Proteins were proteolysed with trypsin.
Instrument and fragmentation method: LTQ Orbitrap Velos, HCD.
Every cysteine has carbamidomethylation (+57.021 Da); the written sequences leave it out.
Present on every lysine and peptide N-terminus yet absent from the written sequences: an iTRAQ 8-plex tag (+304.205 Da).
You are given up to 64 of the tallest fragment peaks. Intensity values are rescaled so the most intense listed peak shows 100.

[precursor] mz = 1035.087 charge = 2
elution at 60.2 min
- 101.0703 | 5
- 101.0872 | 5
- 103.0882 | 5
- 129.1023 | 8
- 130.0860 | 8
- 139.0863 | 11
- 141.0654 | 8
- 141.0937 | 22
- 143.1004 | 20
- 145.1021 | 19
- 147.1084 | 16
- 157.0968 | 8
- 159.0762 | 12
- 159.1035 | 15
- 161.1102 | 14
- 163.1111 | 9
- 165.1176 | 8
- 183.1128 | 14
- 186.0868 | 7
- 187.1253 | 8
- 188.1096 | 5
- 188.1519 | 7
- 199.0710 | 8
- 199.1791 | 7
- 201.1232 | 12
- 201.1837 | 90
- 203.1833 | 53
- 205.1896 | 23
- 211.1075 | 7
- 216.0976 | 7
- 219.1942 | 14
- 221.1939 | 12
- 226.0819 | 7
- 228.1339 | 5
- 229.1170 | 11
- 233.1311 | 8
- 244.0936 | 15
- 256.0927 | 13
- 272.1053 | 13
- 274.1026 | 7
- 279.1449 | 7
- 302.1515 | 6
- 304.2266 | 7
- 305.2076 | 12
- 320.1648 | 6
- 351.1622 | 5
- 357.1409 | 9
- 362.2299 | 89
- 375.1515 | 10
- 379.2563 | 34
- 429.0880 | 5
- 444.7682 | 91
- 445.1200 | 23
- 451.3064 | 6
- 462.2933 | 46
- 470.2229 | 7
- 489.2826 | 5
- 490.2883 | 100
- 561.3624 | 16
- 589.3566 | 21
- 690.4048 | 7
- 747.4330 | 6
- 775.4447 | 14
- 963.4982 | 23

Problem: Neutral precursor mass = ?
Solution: With 1.00728 as the proton mass, (m/z − 1.00728) × 2 = 2068.159 Da.

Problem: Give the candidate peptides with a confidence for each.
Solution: GQVTGTDLINEVSK
Confidence: 0.99
Next best: none

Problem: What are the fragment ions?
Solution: 101.0703 = Q immonium, 256.0927 = int. GTD-H2O, 274.1026 = int. GTD, 305.2076 = intact tag, 362.2299 = b1, 375.1515 = int. TGTD, 462.2933 = a2, 490.2883 = b2, 561.3624 = a3, 589.3566 = b3, 690.4048 = b4, 747.4330 = b5, 963.4982 = b7